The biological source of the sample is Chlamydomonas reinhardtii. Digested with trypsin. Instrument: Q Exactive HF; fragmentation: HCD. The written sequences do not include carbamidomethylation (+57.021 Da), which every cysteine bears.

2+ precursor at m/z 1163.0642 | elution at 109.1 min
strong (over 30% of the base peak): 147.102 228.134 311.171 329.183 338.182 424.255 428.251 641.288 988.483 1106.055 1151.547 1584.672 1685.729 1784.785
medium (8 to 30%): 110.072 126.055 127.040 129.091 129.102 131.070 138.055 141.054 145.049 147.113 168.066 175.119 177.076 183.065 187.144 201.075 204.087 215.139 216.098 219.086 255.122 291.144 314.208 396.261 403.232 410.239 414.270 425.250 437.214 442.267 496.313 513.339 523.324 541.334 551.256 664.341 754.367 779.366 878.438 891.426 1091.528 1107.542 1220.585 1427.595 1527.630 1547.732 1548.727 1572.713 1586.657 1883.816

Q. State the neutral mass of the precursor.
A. 2324.114 Da, calculated as (m/z − 1.00728) × 2.

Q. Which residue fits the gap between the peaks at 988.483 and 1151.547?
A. Gap: 163.064 | Match: tyrosine (Y) | Residue mass: 163.063

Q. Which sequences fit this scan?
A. LNTLVVTGTCDYPHISTDYR [99%]

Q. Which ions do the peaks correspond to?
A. {"110.072": "immonium H", "175.119": "y1", "187.144": "int. TL-CO", "215.139": "int. TL", "216.098": "int. NT", "228.134": "b2", "311.171": "b3-H2O", "314.208": "int. TLV", "329.183": "b3", "338.182": "y2", "414.270": "a4", "424.255": "b4-H2O", "428.251": "int. NTLV", "442.267": "b4", "513.339": "a5", "523.324": "b5-H2O", "541.334": "b5", "641.288": "y5", "754.367": "y6", "891.426": "y7", "988.483": "y8", "1151.547": "y9", "1584.672": "y13", "1685.729": "y14", "1784.785": "y15"}

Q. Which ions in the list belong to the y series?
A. y1, y2, y5, y6, y7, y8, y9, y13, y14 and y15.

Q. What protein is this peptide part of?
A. Uncharacterized protein (CHLRE_01g025400v5, A0A2K3E6E5), residues 2550 to 2569.

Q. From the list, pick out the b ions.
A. b2, b3, b4 and b5.

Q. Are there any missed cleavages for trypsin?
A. None were missed.